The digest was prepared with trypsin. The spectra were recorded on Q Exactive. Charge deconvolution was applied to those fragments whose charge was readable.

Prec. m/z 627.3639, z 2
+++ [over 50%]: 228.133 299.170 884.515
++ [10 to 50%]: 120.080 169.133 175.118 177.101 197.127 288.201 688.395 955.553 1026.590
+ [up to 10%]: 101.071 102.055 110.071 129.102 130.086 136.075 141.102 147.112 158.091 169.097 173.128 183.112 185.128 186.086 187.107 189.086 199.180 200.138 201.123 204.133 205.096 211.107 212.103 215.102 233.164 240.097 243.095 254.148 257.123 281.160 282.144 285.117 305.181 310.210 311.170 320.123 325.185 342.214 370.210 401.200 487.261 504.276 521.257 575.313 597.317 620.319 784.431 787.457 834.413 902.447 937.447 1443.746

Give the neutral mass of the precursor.
1252.713 Da, obtained as 2 × (m/z − 1.00728).

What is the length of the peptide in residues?
Peptide length = 12 residues.

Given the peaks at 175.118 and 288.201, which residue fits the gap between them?
Gap: 113.083 | Match: leucine or isoleucine (L/I) | Residue mass: 113.084

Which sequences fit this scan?
LNAAPVIATDLR
Conf.: secure, 99%

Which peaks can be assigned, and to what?
884.515  y8
299.170  b3
228.133  b2
288.201  y2
688.395  y6
169.133  int(PV-CO)
197.127  int(PV)
1026.590  y10
955.553  y9
175.118  y1
575.313  y5
186.086  int(NA)
211.107  b2-NH3
257.123  int(NAA)
787.457  y7
200.138  a2
281.160  b3-H2O
158.091  y1-NH3
310.210  int(PVI)
370.210  b4
342.214  a4
169.097  int(AP)
282.144  b3-NH3
141.102  int(AP-CO)
185.128  int(IA)
504.276  y4
401.200  int(IATD)

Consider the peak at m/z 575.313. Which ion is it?
m/z 575.313 is assigned as y5, that is, the last 5 residues (ATDLR), charge 1+.

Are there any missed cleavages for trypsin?
Zero missed sites.

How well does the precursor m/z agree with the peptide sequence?
Error -0.5 ppm vs. calculated m/z 627.3642.